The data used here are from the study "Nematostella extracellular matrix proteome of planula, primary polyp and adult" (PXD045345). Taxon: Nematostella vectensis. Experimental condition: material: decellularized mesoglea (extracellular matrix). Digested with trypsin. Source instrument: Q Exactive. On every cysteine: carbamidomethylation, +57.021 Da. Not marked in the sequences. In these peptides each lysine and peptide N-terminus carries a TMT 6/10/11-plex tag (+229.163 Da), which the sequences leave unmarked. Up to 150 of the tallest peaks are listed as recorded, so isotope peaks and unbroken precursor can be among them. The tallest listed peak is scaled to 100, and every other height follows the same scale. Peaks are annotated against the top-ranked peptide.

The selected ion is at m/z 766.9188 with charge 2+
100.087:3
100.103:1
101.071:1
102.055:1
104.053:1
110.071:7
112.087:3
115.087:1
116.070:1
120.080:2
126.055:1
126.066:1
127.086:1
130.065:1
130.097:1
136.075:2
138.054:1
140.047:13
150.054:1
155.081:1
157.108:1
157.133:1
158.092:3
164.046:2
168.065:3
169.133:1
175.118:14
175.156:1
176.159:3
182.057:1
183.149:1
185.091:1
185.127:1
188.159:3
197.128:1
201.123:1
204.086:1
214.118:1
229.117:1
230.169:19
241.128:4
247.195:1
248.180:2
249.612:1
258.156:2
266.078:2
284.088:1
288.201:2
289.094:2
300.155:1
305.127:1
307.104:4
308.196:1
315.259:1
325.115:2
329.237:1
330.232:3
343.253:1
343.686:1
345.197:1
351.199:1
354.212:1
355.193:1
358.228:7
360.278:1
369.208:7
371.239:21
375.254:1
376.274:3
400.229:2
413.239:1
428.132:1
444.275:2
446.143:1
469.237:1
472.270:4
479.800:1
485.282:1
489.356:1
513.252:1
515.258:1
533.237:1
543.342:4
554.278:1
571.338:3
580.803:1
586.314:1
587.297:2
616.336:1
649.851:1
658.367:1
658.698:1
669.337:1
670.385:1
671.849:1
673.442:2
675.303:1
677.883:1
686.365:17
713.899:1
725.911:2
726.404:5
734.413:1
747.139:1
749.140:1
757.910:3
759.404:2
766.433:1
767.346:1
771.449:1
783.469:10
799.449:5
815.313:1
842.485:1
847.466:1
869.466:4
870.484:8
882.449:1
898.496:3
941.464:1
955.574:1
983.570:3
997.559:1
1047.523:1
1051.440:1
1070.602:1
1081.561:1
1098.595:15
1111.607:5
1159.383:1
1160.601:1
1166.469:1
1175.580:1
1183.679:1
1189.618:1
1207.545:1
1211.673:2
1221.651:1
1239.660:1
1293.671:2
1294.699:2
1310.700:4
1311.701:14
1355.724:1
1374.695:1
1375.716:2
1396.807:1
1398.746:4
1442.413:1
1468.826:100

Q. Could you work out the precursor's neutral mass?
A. Applying (m/z − 1.00728) × 2 yields 1531.823 Da.

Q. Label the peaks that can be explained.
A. {"175.118": "y(1)+ +R", "847.466": "y(7)+", "358.228": "b(1)+ +Q", "472.270": "b(2)+ +N", "571.338": "b(3)+ +V", "686.365": "b(4)+ +D", "799.449": "b(5)+ +L", "870.484": "b(6)+ +A", "983.570": "b(7)+ +L", "1098.595": "b(8)+ +D", "1211.673": "b(9)+ +L", "157.108": "y(1)-H2O+", "158.092": "y(1)-NH3+", "258.156": "y(2)-CH4SO+", "305.127": "y(2)-NH3+", "371.239": "y(3)-CH4SO+", "533.237": "y(4)-NH3+", "670.385": "y(6)-CH4SO+", "783.469": "y(7)-CH4SO+", "898.496": "y(8)-CH4SO+", "997.559": "y(9)-CH4SO+", "1111.607": "y(10)-CH4SO+", "669.337": "b(4)-NH3+", "1081.561": "b(8)-NH3+", "330.232": "a(1)+", "444.275": "a(2)+", "543.342": "a(3)+", "658.367": "a(4)+", "771.449": "a(5)+", "842.485": "a(6)+", "955.574": "a(7)+", "1070.602": "a(8)+", "1183.679": "a(9)+", "757.910": "parent-H2O++", "300.155": "int DLA", "413.239": "int DLAL", "101.071": "immonium Q", "104.053": "immonium M", "112.087": "immonium R-NH3", "230.169": "cleaved tag"}

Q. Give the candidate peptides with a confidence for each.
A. QNVDLALDLM(+15.99)R
Reliability: very high